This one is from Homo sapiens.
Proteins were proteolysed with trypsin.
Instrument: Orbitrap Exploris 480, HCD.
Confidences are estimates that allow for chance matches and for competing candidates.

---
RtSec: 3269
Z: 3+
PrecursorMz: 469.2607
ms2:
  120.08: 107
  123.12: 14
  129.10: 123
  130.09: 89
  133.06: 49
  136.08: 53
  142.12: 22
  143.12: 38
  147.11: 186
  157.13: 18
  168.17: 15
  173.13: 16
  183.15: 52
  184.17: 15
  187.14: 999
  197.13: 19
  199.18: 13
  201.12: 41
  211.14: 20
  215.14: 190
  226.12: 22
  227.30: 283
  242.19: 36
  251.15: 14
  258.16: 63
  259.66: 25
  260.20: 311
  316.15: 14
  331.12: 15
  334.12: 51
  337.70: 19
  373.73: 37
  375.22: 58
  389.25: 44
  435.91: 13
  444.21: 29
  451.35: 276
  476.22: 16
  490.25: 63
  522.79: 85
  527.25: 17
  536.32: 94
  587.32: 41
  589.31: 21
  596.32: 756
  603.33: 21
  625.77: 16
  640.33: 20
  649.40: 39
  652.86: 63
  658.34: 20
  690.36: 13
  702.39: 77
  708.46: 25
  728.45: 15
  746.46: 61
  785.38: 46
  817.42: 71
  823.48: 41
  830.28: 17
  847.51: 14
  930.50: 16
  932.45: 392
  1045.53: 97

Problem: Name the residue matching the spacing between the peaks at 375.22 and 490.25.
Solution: Spacing 115.03 -> aspartate (D), residue mass 115.03.

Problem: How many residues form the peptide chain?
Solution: It has 12 residues.

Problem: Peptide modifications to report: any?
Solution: The answer is no.

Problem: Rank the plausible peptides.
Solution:
#1 TLFGRDLLDDLK [99%]

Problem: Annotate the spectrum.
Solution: 120.08 is immonium F, 129.10 is y1-H2O+, 130.09 is y1-NH3+, 147.11 is y1+, 187.14 is a2+, 197.13 is b2-H2O+, 215.14 is b2+, 242.19 is y2-H2O+, 260.20 is y2+, 375.22 is y3+, 476.22 is int. FGRD, 490.25 is y4+, 522.79 is y9++, 587.32 is y10-H2O++, 596.32 is y10++, 603.33 is y5+, 652.86 is y11++, 690.36 is b6+
Likely also present: LSDAGITPLFLTR (3+, m/z 468.60): 201.12 is b2+, 316.15 is b3+, 389.25 is y3+, 444.21 is b5+, 536.32 is y4+, 649.40 is y5+, 658.34 is b7+, 746.46 is y6+, 847.51 is y7+